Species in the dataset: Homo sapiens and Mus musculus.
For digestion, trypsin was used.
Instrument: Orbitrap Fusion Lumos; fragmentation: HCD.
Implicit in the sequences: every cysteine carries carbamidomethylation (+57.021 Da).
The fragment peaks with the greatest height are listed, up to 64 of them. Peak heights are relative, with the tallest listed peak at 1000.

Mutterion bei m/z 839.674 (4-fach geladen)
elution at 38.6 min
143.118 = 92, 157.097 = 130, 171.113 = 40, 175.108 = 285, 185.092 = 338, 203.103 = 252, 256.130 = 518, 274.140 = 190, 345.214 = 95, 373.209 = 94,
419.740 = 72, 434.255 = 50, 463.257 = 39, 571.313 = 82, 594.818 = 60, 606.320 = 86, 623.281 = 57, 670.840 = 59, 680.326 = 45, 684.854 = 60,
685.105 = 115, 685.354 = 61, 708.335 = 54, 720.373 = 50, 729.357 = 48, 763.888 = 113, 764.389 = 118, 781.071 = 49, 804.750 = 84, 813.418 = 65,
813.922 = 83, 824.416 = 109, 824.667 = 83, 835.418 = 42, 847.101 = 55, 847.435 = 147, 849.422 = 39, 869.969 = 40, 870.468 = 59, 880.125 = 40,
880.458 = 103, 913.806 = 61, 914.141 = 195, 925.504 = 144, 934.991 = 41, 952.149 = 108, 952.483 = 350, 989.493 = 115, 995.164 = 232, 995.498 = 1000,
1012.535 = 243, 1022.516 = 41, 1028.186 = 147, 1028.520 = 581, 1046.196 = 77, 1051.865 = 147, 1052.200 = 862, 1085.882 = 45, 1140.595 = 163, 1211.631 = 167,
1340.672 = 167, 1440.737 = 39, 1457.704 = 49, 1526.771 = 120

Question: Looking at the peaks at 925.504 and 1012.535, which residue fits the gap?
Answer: That is a gap of 87.031, so it matches serine (S) (residue mass 87.032).

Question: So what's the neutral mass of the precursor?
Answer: In daltons, 3354.667, from (m/z − 1.00728) × 4.

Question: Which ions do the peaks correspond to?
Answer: 256.130 -> b3-H2O; 952.483 -> y26+++ isotope; 185.092 -> b2-H2O; 175.108 -> a2; 203.103 -> b2; 1012.535 -> y9; 995.164 -> y27+++; 274.140 -> b3; 1340.672 -> y12; 1211.631 -> y11; 1140.595 -> y10; 847.435 -> y23+++ isotope; 1028.186 -> y28+++; 1051.865 -> y29+++; 925.504 -> y8; 1526.771 -> y14; 764.389 -> y14++ isotope; 763.888 -> y14++; 952.149 -> y26+++; 880.458 -> y24+++ isotope; 345.214 -> a4; 373.209 -> b4; 143.118 -> internal-AV-CO; 606.320 -> y11++; 813.922 -> y15++ isotope; 571.313 -> y4; 419.740 -> y7++; 813.418 -> y15++; 913.806 -> y25+++; 670.840 -> y12++; 870.468 -> y16++ isotope; 847.101 -> y23+++; 434.255 -> y3; 720.373 -> y13++; 835.418 -> p-NH3++++; 171.113 -> internal-AV; 880.125 -> y24+++; 869.969 -> y16++; 463.257 -> y8++

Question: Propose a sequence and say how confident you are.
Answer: TTAVEDTVQAGRQMELVSVEAQSSPGLHMRK (confidence 99%)

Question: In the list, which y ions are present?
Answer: y3, y4, y7, y8, y9, y10, y11, y12, y13, y14, y15, y16, y23, y24, y25, y26, y27, y28 and y29.

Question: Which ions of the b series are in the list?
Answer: b2, b3 and b4.